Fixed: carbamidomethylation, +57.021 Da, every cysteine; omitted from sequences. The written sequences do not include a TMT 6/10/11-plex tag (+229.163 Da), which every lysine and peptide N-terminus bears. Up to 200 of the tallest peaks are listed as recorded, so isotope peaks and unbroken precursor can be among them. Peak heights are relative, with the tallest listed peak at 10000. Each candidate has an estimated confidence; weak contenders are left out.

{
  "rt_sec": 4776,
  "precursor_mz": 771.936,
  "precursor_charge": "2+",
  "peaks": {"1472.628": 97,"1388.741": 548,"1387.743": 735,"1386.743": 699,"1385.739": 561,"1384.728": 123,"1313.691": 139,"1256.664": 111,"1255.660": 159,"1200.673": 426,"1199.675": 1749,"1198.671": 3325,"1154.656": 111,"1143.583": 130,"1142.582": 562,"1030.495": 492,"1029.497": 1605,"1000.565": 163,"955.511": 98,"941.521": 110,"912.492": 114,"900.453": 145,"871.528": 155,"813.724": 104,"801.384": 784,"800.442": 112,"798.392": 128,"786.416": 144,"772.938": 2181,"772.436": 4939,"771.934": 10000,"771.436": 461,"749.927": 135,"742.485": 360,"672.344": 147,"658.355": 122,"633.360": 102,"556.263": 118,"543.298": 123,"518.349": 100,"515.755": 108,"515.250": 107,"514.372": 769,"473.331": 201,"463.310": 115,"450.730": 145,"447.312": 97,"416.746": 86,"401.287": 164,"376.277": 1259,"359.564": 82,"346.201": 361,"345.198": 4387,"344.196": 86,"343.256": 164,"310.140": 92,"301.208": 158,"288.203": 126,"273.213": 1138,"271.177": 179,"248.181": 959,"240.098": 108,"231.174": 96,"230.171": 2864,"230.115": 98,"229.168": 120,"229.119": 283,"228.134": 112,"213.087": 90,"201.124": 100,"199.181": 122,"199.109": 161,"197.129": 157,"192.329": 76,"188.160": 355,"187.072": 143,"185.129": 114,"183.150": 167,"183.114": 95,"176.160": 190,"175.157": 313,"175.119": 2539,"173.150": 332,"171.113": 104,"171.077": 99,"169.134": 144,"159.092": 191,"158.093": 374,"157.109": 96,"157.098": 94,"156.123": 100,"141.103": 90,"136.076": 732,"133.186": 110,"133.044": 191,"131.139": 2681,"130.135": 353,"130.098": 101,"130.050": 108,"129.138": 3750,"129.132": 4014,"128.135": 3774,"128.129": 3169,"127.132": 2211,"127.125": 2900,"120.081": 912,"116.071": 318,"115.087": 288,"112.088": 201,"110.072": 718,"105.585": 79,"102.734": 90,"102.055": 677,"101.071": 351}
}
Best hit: DPTEEVEILLR
Reliability: confident, 99%
Chemical formula: C65[13C]4H116N15[15N]O23
Intensity explained: 79%
Backbone bonds with an ion: 9 of 10
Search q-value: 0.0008
Source protein: Ribosomal protein S6 kinase (RPS6KA3, A0A669EEV3)
Protein positions: 471-481
Species: Oreochromis niloticus
Observed mass: 1541.857 Da
Fragment assignments:
  771.93 precursor 2+
  772.44 precursor 2+ isotope
  345.20 b1
  129.13 reporter ion
  128.14 reporter ion
  129.14 reporter ion
  1198.67 y10
  128.13 reporter ion
  127.13 reporter ion
  230.17 intact tag
  131.14 reporter ion
  175.12 y1
  127.13 reporter ion
  772.94 precursor 2+ 2nd isotope
  1199.68 y10 isotope
  1029.50 b7
  801.38 b5
  514.37 y4
  102.06 immonium E
  1142.58 b8
  1030.50 b7 isotope
  1200.67 y10 2nd isotope
  158.09 y1-NH3
  346.20 b1 isotope
  742.49 y6
  130.14 reporter ion
  229.12 int(EV)
  112.09 immonium R-NH3
  271.18 y2-NH3
  401.29 y3
  1000.57 y8
  199.11 int(PT)
  1255.66 b9
  871.53 y7
  672.34 b4
  900.45 b6
  1143.58 b8 isotope
  288.20 y2
  543.30 b3
  556.26 int(PTEEV)
  1256.66 b9 isotope
  171.11 int(PT-CO)
  201.12 int(EV-CO)
  157.11 y1-H2O
  231.17 intact tag isotope

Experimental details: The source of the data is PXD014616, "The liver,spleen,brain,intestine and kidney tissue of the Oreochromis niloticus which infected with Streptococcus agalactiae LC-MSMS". The biological material was derived from Oreochromis niloticus niloticus. Tissue lysis in urea/SDS, reduction, alkylation, trypsin digestion, TMT labelling, pooling, high-pH reversed-phase fractionation, then nanoLC C18 with Q Exactive MS/MS (m/z 350-1300). Sample details: fraction: 5. Proteins were cut into peptides with trypsin. The instrument in this experiment was Q Exactive; ions were fragmented by HCD.